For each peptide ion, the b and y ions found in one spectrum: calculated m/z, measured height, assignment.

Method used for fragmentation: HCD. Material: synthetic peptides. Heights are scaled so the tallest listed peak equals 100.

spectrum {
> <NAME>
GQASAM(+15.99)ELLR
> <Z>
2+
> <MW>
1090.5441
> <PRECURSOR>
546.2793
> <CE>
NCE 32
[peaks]
[906.471]=72 = y8
[835.434]=55 = y7
[748.402]=24 = y6
[677.365]=22 = y5
[530.330]=19 = y4
[453.739]=4 = y8^2+
[418.221]=4 = y7^2+
[415.194]=1 = b5
[401.287]=11 = y3
[374.705]=5 = y6^2+
[344.156]=2 = b4
[339.186]=4 = y5^2+
[288.203]=12 = y2
[257.124]=22 = b3
[186.087]=100 = b2
[175.119]=20 = y1
}

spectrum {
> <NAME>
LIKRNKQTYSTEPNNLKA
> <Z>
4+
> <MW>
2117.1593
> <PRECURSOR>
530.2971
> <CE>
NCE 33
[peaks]
[1145.679]=1 = b9
[982.616]=2 = b8
[894.474]=1 = b15^2+
[886.463]=2 = y8
[881.568]=1 = b7
[837.452]=1 = b14^2+
[785.415]=3 = y7
[753.509]=2 = b6
[731.904]=37 = b12^2+
[667.383]=41 = b11^2+
[656.373]=92 = y6
[616.859]=24 = b10^2+
[573.343]=29 = b9^2+
[559.320]=28 = y5
[511.371]=1 = b4
[491.811]=10 = b8^2+
[488.272]=5 = b12^3+
[445.277]=16 = y4
[441.288]=3 = b7^2+
[411.575]=1 = b10^3+
[382.565]=2 = b9^3+
[331.234]=8 = y3
[328.690]=100 = y6^2+
[227.175]=7 = b2
[218.150]=19 = y2
}

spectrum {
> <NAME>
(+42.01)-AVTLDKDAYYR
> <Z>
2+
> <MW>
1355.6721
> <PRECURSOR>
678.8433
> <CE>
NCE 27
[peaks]
[1182.568]=2 = b10
[1144.563]=42 = y9
[1043.516]=42 = y8
[1019.504]=2 = b9
[930.432]=80 = y7
[856.441]=3 = b8
[815.405]=40 = y6
[785.404]=20 = b7
[687.310]=39 = y5
[622.320]=52 = y10^2+
[572.785]=100 = y9^2+
[572.283]=43 = y4
[522.261]=26 = y8^2+
[501.246]=9 = y3
[465.719]=11 = y7^2+
[427.255]=5 = b4
[408.206]=9 = y6^2+
[338.182]=8 = y2
[314.171]=46 = b3
[213.123]=36 = b2
[175.119]=11 = y1
}

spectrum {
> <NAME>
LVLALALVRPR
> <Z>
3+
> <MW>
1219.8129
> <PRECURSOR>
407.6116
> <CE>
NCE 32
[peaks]
[895.584]=5 = y8
[824.547]=5 = y7
[711.462]=10 = y6
[640.425]=7 = y5
[554.372]=19 = y10^2+
[527.341]=6 = y4
[504.837]=100 = y9^2+
[448.295]=39 = y8^2+
[428.273]=2 = y3
[412.777]=23 = y7^2+
[356.235]=6 = y6^2+
[320.716]=3 = y5^2+
[272.172]=6 = y2
[213.160]=16 = b2
[175.119]=6 = y1
}

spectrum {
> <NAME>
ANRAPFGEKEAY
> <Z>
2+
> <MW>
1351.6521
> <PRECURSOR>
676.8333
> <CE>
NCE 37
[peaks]
[1100.548]=4 = b10
[971.506]=24 = b9
[940.441]=2 = y8
[843.411]=100 = b8
[714.368]=34 = b7
[696.320]=1 = y6
[657.347]=27 = b6
[586.296]=17 = b11^2+
[550.778]=51 = b10^2+
[510.256]=7 = y4
[486.257]=5 = b9^2+
[422.209]=3 = b8^2+
[413.226]=25 = b4
[357.688]=1 = b7^2+
[342.188]=30 = b3
[329.177]=4 = b6^2+
[253.118]=9 = y2
[186.087]=5 = b2
[182.081]=27 = y1
}